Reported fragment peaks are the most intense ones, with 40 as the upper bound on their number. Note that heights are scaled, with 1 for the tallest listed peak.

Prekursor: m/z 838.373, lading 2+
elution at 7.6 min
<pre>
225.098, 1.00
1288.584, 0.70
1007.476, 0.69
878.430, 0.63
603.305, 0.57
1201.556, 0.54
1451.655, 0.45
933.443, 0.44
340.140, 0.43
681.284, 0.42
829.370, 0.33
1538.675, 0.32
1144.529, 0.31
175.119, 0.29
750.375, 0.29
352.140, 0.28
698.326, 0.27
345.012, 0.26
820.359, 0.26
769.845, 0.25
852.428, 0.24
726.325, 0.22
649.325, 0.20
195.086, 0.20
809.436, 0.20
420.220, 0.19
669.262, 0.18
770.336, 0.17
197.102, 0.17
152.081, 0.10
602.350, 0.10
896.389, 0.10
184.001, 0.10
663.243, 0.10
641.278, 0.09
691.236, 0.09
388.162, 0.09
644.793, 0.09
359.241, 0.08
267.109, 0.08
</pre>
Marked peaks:
y1	175.119
y4	420.220
y6	649.325
y7	750.375
y8	878.430
y9	1007.476
y10	1144.529
y11	1201.556
y12	1288.584
y12^2	644.793
y13	1451.655
y13^2	726.325
y14	1538.675
y14^2	769.845
b2	225.098
b3	388.162
b6	669.262
a2	197.102
a6	641.278
p-H2O^2	829.370
int. GH	195.086
int. HE	267.109
Best hit: HSYSGHEQTTQTGSR (confidence 99%)
Mods: none
Molecular formula: C67H102N24O27
Monoisotopic mass: 1674.7346 Da
Bonds covered: 11 of 14
Protein match: Filaggrin-2 (FLG2, Q5D862)
Location: 1553-1567
Observed mass: 1674.731 Da
Residues the ladder does not order: T10-Q11, T12-S14

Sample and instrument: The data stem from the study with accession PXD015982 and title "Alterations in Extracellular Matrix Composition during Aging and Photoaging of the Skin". The specimen is from Homo sapiens. Experimental condition: material: skin, inner arm (sun-protected). Proteolysis: trypsin. Acquired on LTQ Orbitrap Velos.